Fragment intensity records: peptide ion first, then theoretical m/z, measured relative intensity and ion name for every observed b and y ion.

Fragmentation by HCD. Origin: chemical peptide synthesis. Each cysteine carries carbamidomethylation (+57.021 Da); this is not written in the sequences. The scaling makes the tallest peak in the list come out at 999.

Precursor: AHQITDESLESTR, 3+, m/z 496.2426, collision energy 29
(175.12, 77) y1
(182.10, 3) y3^2+
(209.10, 113) b2
(246.62, 3) y4^2+
(276.17, 36) y2
(303.17, 59) y5^2+
(333.66, 16) b6^2+
(337.16, 182) b3
(346.68, 11) y6^2+
(363.20, 420) y3
(398.19, 17) b7^2+
(441.70, 36) b8^2+
(450.25, 155) b4
(492.24, 999) y4
(498.24, 3) b9^2+
(551.29, 76) b5
(605.33, 311) y5
(666.32, 187) b6
(692.36, 251) y6
(795.36, 151) b7
(821.40, 37) y7
(882.40, 177) b8
(936.43, 28) y8
(995.48, 14) b9
(1037.47, 3) y9

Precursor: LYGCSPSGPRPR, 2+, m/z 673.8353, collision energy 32
(175.12, 913) y1
(272.17, 598) y2
(277.15, 457) b2
(334.18, 313) b3
(383.72, 469) y7^2+
(427.24, 256) y8^2+
(494.21, 111) b4
(507.25, 172) y9^2+
(525.33, 64) y4
(535.76, 932) y10^2+
(582.35, 127) y5
(586.78, 63) b11^2+
(617.29, 999) y11^2+
(669.38, 118) y6
(766.43, 279) y7
(853.46, 275) y8
(1013.49, 72) y9
(1070.52, 595) y10
(1075.50, 293) b10
(1172.55, 177) b11

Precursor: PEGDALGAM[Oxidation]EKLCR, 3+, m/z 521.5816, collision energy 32
(175.12, 148) y1
(227.10, 580) b2
(284.12, 109) b3
(288.67, 60) y4^2+
(335.15, 210) y2
(353.19, 26) y5^2+
(399.15, 232) b4
(426.71, 147) y6^2+
(448.23, 452) y3
(462.23, 133) y7^2+
(470.19, 158) b5
(490.74, 524) y8^2+
(547.28, 345) y9^2+
(576.33, 332) y4
(582.80, 408) y10^2+
(614.80, 5) b12^2+
(640.29, 228) b7
(640.31, 228) y11^2+
(668.82, 999) y12^2+
(705.37, 369) y5
(711.33, 80) b8
(733.34, 615) y13^2+
(852.41, 161) y6
(858.37, 10) b9
(923.44, 93) y7
(980.47, 551) y8
(987.41, 6) b10
(1093.55, 77) y9
(1164.59, 16) y10

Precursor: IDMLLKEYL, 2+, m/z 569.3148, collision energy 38
(132.10, 620) y1
(229.12, 982) b2
(295.17, 177) y2
(360.16, 999) b3
(473.24, 317) b4
(552.30, 511) y4
(665.39, 235) y5
(843.46, 98) b7
(1024.54, 72) y8

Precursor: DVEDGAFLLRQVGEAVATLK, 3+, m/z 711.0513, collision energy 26
(147.11, 12) y1
(215.10, 363) b2
(260.20, 14) y2
(344.15, 76) b3
(361.24, 21) y3
(394.73, 3) y8^2+
(432.28, 30) y4
(459.17, 33) b4
(516.19, 16) b5
(531.35, 18) y5
(558.79, 24) b10^2+
(586.34, 99) y11^2+
(587.23, 42) b6
(602.39, 32) y6
(622.82, 30) b11^2+
(642.89, 138) y12^2+
(672.35, 15) b12^2+
(699.43, 155) y13^2+
(700.86, 2) b13^2+
(731.43, 22) y7
(734.30, 22) b7
(765.38, 7) b14^2+
(772.96, 273) y14^2+
(788.45, 195) y8
(800.90, 2) b15^2+
(808.48, 84) y15^2+
(836.99, 313) y16^2+
(847.38, 18) b8
(887.52, 22) y9
(894.50, 515) y17^2+
(959.03, 999) y18^2+
(1015.58, 25) y10
(1116.57, 9) b10
(1244.63, 18) b11